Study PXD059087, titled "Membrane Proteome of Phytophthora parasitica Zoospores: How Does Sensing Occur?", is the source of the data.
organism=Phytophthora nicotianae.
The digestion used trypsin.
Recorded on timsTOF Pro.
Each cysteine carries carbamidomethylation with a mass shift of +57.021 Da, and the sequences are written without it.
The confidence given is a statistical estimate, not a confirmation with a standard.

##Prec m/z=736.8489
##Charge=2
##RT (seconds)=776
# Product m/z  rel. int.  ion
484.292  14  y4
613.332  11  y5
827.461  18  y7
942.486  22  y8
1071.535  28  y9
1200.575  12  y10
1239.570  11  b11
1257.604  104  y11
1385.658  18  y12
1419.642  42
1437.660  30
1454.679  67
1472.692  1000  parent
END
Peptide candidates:
1. SQGEEDTLEHLSK (99%)
Molecular formula: C60H97N17O26; Calculated monoisotopic mass: 1471.6791 Da; Precursor error: +2.8 ppm; Explained intensity: 90%; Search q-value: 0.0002; Order not shown by the fragments: T7-L8, H10-L11, S12-K13